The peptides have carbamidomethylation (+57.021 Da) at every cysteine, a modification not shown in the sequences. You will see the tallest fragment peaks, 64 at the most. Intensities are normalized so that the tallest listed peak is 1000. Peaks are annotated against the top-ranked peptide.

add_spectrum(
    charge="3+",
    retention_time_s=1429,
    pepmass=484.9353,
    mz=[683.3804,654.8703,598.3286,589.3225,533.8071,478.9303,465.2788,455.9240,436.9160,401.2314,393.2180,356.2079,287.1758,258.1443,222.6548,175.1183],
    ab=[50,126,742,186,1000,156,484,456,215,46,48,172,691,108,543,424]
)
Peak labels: 175.1183 -> y1 +R | 222.6548 -> y3^2 +LR | 287.1758 -> y4^2 +E | 401.2314 -> y6^2 +ID | 465.2788 -> y7^2 +K | 533.8071 -> y8^2 +H | 598.3286 -> y9^2 +E | 654.8703 -> y10^2 +L | 436.9160 -> y10^3 | 683.3804 -> y11^2 +G | 455.9240 -> y11^3 | 258.1443 -> b3 +SGL | 589.3225 -> y9-H2O^2 | 478.9303 -> p-H2O^3
Proposed peptide: SGLEHKIDELRR (confident)
Modified residues: none; Monoisotopic mass: 1451.7845 Da; Intensity explained: 96%; Order taken from the database: I7-D8, L10-R11

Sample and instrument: Digestion of the proteins employed trypsin. Mass spectrometer used: Q Exactive.